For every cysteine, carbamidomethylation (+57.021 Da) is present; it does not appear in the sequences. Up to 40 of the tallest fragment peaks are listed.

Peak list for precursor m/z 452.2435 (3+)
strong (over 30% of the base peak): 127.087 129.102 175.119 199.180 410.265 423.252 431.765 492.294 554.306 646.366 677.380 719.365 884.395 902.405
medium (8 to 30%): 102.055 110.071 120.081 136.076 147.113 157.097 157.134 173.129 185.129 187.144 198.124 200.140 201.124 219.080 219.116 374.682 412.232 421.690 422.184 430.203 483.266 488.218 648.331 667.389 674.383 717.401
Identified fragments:
y1 147.113
y4 412.232
y5 483.266
y6 554.306
y7 667.389
b2 185.129
y1-H2O 129.102
y2-H2O 200.140
y2-NH3 201.124
a2 157.134
imm(E) 102.055
imm(H) 110.071
Peptide matches:
1. LAM[+15.9949]VEQLAAHGAK | very high, 99%
Precursor mass error: +0.9 ppm; Backbone bonds with an ion: 6 of 12; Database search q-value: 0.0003; From protein: Aspartate aminotransferase (aspC, P72173); Protein's organism: Pseudomonas aeruginosa

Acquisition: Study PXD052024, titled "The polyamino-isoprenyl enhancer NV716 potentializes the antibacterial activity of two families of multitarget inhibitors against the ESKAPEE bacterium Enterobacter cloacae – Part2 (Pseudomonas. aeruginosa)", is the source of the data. Taxon: Pseudomonas aeruginosa BWHPSA046. Proteolytic enzyme: trypsin. The data come from Q Exactive Plus. The peak lists were processed by MaxQuant, which moves fragments of known charge to their 1+ m/z.